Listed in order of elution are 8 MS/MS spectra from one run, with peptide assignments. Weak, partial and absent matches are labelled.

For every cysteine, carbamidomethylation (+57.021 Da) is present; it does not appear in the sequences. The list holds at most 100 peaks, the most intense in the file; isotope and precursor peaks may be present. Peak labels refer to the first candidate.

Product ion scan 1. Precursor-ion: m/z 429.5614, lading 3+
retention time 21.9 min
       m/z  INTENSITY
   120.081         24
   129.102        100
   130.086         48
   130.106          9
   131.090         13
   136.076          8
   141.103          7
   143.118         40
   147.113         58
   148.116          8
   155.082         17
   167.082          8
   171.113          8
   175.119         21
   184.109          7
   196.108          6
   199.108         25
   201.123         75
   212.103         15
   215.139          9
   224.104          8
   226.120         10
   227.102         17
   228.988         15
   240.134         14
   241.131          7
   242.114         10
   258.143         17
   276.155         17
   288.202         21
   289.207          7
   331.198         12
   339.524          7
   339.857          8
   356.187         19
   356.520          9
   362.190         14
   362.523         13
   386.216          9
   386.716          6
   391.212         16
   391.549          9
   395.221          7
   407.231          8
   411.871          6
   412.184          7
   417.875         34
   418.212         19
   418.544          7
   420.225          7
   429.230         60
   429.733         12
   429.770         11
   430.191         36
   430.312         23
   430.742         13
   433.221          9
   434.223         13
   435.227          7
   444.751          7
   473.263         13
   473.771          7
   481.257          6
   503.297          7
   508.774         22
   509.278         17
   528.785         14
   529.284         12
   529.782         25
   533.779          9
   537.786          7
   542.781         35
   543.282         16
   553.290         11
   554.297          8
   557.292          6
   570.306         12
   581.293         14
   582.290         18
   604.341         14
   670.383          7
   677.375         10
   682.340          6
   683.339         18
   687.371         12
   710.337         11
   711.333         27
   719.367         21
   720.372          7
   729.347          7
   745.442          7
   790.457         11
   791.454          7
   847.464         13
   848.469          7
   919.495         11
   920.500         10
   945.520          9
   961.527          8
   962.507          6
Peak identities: nothing assigned
Rank 1: not identified

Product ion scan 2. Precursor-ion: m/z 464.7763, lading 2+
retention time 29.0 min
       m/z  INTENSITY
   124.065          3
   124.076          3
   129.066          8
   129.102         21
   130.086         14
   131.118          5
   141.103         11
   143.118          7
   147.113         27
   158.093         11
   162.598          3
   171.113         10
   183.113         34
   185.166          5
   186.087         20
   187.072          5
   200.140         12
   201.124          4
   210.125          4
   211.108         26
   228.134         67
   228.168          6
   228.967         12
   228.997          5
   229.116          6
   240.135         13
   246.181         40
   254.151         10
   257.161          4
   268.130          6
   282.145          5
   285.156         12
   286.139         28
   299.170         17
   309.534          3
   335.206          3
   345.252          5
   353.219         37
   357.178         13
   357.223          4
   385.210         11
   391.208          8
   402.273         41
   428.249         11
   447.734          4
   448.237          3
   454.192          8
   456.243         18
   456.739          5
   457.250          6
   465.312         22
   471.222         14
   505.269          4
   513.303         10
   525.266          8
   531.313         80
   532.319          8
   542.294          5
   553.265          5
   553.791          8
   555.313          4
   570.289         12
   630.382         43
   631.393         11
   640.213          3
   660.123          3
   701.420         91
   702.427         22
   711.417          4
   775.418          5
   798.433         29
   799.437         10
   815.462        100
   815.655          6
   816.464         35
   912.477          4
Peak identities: [(129.102, "y1-H2O"), (130.086, "y1-NH3"), (143.118, "internal-AV-CO"), (147.113, "y1"), (158.093, "internal-NA-CO"), (171.113, "internal-AV"), (186.087, "internal-NA"), (187.072, "internal-EG"), (200.140, "a2"), (201.124, "internal-VE-CO"), (210.125, "b2-H2O"), (211.108, "b2-NH3"), (228.134, "b2"), (229.116, "internal-VE"), (246.181, "y2"), (268.130, "internal-VEG-H2O"), (282.145, "b3-NH3"), (285.156, "internal-NAV"), (286.139, "internal-VEG"), (299.170, "b3"), (345.252, "y3"), (357.178, "internal-AVEG"), (385.210, "internal-VEGV"), (402.273, "y4"), (513.303, "y5-H2O"), (531.313, "y5"), (532.319, "y5 13C"), (630.382, "y6"), (701.420, "y7"), (702.427, "y7 13C"), (798.433, "y8-NH3"), (799.437, "y8-NH3 13C"), (815.462, "y8"), (816.464, "y8 13C")]
Rank 1: LNAVEGVVK (confidence 80%) or INAVEGVVK (confidence 20%)
I/L variants: identical fragment masses.

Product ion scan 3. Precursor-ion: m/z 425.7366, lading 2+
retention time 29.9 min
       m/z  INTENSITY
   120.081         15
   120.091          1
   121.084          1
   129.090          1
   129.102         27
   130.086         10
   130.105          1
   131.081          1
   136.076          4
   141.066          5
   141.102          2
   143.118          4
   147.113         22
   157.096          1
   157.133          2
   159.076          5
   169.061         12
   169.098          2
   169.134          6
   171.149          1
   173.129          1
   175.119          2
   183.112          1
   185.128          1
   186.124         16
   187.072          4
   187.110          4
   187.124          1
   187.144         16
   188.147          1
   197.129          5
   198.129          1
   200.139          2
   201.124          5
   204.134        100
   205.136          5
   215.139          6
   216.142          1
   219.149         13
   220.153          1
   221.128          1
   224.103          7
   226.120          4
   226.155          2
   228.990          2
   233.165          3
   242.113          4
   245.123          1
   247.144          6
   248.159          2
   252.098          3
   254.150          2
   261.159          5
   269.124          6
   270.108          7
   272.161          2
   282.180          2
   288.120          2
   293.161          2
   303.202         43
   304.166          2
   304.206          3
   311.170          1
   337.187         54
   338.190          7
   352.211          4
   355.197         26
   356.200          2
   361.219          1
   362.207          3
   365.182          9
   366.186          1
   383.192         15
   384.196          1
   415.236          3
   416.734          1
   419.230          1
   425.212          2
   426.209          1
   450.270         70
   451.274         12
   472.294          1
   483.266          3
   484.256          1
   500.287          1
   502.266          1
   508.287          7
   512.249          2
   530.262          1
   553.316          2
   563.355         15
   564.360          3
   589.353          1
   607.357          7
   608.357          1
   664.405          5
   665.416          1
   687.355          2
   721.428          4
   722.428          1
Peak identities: nothing assigned
Rank 1: no peptide assigned

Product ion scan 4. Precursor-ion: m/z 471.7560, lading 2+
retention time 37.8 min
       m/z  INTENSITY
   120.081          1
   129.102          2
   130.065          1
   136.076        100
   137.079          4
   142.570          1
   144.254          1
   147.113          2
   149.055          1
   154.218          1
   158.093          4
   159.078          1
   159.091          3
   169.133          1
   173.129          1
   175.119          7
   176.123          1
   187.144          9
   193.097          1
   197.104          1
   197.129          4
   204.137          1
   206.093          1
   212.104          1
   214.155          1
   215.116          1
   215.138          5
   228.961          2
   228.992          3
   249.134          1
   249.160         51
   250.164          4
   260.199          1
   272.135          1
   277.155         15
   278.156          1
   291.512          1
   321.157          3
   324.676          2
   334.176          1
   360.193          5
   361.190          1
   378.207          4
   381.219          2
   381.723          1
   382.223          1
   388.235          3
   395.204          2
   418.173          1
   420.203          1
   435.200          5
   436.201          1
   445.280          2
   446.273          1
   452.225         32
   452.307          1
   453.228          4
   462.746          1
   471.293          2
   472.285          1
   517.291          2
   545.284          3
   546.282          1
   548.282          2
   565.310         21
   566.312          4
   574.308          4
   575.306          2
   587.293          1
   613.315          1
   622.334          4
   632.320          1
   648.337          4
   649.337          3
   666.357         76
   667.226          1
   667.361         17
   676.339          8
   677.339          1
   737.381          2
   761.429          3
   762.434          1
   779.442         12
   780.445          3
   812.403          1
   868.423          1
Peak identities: [(136.076, "Imm-Y"), (137.079, "Imm-Y 13C"), (158.093, "y1-NH3"), (175.119, "y1"), (176.123, "y1 13C"), (187.144, "internal-LT-CO"), (197.129, "internal-LT-H2O"), (215.138, "internal-LT"), (249.160, "a2"), (250.164, "a2 13C"), (277.155, "b2"), (278.156, "b2 13C"), (321.157, "y2-NH3"), (324.676, "y6-H2O^2"), (360.193, "b3-H2O"), (378.207, "b3"), (381.219, "y7-H2O^2"), (381.723, "y7-H2O^2 13C"), (395.204, "y3"), (435.200, "y4-NH3"), (436.201, "y4-NH3 13C"), (452.225, "y4"), (453.228, "y4 13C"), (462.746, "prec-H2O^2"), (548.282, "y5-NH3"), (565.310, "y5"), (566.312, "y5 13C"), (666.357, "y6"), (667.361, "y6 13C"), (761.429, "y7-H2O"), (762.434, "y7-H2O 13C"), (779.442, "y7"), (780.445, "y7 13C")]
Rank 1: YLTLGGYR (confidence 98%)

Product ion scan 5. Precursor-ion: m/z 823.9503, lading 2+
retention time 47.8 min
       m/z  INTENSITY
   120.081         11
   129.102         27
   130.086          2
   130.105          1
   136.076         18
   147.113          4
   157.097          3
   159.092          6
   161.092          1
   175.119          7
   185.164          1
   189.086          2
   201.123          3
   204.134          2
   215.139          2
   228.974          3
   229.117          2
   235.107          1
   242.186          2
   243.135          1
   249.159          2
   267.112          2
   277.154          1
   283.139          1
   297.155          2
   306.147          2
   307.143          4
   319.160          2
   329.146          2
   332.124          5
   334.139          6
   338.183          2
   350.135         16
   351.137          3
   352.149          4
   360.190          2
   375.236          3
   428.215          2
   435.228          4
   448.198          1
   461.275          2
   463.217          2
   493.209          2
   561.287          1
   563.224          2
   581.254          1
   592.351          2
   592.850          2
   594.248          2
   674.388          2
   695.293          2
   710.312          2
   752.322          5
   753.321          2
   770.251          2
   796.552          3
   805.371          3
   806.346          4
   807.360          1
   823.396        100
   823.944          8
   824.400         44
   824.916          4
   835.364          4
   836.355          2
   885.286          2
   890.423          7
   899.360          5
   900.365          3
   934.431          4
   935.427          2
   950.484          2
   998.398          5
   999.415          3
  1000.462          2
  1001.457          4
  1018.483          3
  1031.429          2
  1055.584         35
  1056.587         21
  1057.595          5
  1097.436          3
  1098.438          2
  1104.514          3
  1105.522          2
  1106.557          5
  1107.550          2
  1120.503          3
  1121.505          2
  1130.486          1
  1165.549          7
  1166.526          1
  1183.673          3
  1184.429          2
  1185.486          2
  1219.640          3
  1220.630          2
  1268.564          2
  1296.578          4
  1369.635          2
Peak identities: nothing assigned
Rank 1: unknown

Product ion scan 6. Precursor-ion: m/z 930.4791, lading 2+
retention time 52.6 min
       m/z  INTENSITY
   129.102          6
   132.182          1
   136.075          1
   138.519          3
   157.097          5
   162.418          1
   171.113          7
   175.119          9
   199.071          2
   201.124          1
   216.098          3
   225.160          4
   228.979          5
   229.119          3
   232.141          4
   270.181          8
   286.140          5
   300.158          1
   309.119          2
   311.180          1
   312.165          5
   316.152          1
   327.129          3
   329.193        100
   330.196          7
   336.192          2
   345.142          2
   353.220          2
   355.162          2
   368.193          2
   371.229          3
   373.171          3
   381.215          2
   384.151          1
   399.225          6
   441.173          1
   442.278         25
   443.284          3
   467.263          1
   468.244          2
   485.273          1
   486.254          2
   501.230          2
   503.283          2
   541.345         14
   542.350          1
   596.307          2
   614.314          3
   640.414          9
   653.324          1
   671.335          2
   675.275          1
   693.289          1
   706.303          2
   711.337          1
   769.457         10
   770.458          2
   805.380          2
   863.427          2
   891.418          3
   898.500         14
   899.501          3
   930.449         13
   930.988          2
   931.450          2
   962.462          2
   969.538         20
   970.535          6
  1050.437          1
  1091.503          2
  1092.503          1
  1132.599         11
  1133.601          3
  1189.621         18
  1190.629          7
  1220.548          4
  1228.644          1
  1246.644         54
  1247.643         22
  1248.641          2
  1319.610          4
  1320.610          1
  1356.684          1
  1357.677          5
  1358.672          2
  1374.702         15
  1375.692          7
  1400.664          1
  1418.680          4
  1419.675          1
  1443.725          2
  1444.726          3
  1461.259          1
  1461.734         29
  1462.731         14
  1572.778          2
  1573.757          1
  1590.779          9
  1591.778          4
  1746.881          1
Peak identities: [(129.102, "a2"), (136.075, "Imm-Y"), (157.097, "b2"), (175.119, "y1"), (232.141, "y2"), (286.140, "internal-GVE"), (311.180, "y3-H2O"), (312.165, "y3-NH3"), (316.152, "internal-VES"), (327.129, "internal-ESQ-H2O"), (329.193, "y3"), (330.196, "y3 13C"), (345.142, "internal-ESQ"), (373.171, "internal-GVES"), (442.278, "y4"), (443.284, "y4 13C"), (541.345, "y5"), (542.350, "y5 13C"), (1319.610, "b13"), (1320.610, "b13 13C"), (1400.664, "b14-H2O"), (1418.680, "b14"), (1419.675, "b14 13C")]
Rank 1: VGVESQGGYAEEIVIPGR (confidence 65%)

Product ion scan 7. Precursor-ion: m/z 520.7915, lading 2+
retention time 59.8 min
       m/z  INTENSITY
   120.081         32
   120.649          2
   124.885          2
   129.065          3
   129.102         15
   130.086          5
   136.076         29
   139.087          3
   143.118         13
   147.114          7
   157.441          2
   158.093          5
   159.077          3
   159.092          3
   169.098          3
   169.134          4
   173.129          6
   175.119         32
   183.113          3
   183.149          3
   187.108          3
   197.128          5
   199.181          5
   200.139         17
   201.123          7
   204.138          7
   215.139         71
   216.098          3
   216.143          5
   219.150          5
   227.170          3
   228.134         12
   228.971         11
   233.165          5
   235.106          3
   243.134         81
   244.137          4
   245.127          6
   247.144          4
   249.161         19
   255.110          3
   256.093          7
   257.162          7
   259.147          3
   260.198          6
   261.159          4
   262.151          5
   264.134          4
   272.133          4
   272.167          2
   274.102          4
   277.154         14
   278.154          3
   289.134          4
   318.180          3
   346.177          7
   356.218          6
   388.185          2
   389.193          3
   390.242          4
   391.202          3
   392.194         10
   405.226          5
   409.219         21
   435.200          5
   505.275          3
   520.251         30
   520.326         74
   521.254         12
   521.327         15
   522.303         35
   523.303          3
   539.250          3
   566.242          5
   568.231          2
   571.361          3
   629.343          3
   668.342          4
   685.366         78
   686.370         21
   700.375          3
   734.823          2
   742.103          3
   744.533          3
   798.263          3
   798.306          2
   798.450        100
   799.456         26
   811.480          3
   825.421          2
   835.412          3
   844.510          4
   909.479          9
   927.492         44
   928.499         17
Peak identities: [(120.081, "Imm-F"), (136.076, "Imm-Y"), (158.093, "y1-NH3"), (175.119, "y1"), (215.139, "a2"), (216.143, "a2 13C"), (233.165, "internal-LF-CO"), (235.106, "internal-FS"), (243.134, "b2"), (244.137, "b2 13C"), (245.127, "y2-NH3"), (249.161, "internal-IY-CO"), (261.159, "internal-LF"), (262.151, "y2"), (277.154, "internal-IY"), (356.218, "b3"), (392.194, "y3-NH3"), (409.219, "y3"), (505.275, "y4-NH3"), (668.342, "y5-NH3"), (685.366, "y5"), (686.370, "y5 13C"), (798.450, "y6"), (799.456, "y6 13C"), (909.479, "y7-H2O"), (927.492, "y7"), (928.499, "y7 13C")]
Rank 1: IEIYLFSR (confidence 95%)

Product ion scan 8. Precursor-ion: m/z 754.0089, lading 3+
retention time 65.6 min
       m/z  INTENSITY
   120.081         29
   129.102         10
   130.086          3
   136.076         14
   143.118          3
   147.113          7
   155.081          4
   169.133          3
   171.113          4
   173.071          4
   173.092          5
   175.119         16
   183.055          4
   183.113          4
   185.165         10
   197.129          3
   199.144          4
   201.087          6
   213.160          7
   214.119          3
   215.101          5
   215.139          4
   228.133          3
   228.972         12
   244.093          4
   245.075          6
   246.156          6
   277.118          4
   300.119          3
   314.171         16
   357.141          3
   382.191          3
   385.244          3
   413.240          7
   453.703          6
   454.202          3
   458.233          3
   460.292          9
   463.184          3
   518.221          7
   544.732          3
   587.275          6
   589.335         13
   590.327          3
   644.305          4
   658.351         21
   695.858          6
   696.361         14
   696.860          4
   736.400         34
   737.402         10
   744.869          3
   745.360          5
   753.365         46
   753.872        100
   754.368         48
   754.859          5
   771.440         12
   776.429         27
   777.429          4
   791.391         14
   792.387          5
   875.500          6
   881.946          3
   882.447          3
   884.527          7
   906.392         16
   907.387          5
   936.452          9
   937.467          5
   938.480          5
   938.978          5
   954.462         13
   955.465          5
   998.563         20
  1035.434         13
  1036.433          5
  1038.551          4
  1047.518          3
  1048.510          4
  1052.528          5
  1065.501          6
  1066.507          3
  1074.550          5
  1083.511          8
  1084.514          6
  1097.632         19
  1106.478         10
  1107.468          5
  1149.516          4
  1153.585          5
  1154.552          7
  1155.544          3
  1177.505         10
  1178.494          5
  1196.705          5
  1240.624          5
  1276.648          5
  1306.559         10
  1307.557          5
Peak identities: nothing assigned
Rank 1: not identified

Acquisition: The sample: organism: Metallosphaera javensis; material: whole cells; treatment: none (host monoculture). The digestion used trypsin. Acquisition details: instrument Orbitrap Exploris 480, fragmentation HCD.